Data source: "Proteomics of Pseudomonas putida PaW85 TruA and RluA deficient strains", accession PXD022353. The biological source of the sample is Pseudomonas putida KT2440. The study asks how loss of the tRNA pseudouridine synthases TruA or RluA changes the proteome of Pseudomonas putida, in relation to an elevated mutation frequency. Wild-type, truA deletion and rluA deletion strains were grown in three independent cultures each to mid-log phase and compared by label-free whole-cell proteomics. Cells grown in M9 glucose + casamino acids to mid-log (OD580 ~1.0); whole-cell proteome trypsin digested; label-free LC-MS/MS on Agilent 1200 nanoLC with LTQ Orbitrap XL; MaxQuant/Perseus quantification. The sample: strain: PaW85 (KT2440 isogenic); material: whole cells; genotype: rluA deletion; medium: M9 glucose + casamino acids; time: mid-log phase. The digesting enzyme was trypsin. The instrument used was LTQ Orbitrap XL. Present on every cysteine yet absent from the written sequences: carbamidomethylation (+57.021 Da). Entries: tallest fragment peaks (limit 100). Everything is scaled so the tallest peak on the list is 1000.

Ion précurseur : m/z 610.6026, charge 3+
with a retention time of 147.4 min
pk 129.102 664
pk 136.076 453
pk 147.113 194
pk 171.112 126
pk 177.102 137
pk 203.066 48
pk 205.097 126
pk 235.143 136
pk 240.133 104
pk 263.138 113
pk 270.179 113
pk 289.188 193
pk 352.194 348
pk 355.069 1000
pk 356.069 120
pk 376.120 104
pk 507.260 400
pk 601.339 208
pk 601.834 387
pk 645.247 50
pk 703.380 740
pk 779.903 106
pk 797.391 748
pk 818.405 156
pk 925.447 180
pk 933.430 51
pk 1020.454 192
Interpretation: MEDSTVFSDDPVSMAAK, probability 99%
PTMs: none | Formula: C76H120N18O30S2 | Precursor mass error: +0.0 ppm | Cleavages seen: 8 of 16 | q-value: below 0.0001 | Protein's organism: Pseudomonas putida | Neutral mass: 1828.786 Da | Order taken from the database: M1-D3, S4-F7, P11-V12, S13-M14
Marked peaks: 129.102 [y1-H2O] | 147.113 [y1] | 289.188 [y3] | 352.194 [y7^2+] | 376.120 [b3] | 507.260 [y5] | 645.247 [b6-H2O] | 703.380 [y7] | 818.405 [y8] | 933.430 [y9] | 1020.454 [y10]